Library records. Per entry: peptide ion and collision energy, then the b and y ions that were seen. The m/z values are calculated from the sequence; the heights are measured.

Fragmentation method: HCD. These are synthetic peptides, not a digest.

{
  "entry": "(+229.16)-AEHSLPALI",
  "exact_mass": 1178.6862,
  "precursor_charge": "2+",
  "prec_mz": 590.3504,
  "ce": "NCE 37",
  "mz_values": [132.102,245.186,301.207,316.223,327.674,384.216,413.276,430.250,432.742,468.261,524.803,567.309,654.341,767.425,864.478,935.515],
  "intensity_values": [0.030,0.270,0.050,0.030,1.000,0.830,0.240,0.240,0.340,0.400,0.020,0.280,0.700,0.520,0.020,0.050],
  "assignment": ["y1","y2","b1","y3","b4++","b5++","y4","b2","b6++","b7++","b8++","b3","b4","b5","b6","b7"]
}

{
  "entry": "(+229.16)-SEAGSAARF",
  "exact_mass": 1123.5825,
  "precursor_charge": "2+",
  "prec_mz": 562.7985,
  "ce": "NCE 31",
  "mz_values": [166.086,317.202,393.224,446.245,464.262,480.259,517.282,551.294,574.303,608.315,661.335,679.352,732.373,803.410,808.395],
  "intensity_values": [0.120,0.130,0.030,0.290,0.030,1.000,0.130,0.040,0.170,0.140,0.380,0.450,0.580,0.410,0.190],
  "assignment": ["y1","b1","y3","b2","y4","b8++","b3","y5","b4","y6","b5","y7","b6","b7","y8"]
}

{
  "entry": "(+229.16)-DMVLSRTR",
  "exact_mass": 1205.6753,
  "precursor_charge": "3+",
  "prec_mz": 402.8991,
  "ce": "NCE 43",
  "mz_values": [175.119,216.638,260.154,276.167,316.696,345.197,366.230,431.750,466.265,476.238,519.300,575.306,632.384,688.390,731.452],
  "intensity_values": [0.410,0.020,0.040,0.160,0.060,1.000,0.070,0.260,0.020,0.750,0.050,0.240,0.050,0.030,0.010],
  "assignment": ["y1","y3++","y4++","y2","y5++","b1","y6++","y7++","b6++","b2","y4","b3","y5","b4","y6"]
}

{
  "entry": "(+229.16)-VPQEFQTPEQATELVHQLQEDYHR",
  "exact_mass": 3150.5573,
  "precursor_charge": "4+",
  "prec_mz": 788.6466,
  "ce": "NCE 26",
  "mz_values": [175.119,329.239,475.241,554.350,613.289,662.823,683.393,698.340,732.022,830.461,834.410,869.929,933.958,958.520,998.480,1047.006,1059.567,1088.512,1097.530,1161.559,1225.571],
  "intensity_values": [0.043,0.086,0.054,0.118,0.021,0.021,0.495,0.484,0.108,0.226,0.086,0.097,0.118,0.140,0.065,1.000,0.258,0.043,0.269,0.075,0.054],
  "assignment": ["y1","b1","y3","b3","y9++","y10++","b4","y17+++","y18+++","b5","y13++","y14++","y15++","b6","y16++","y17++","b7","y8","y18++","y19++","y9"]
}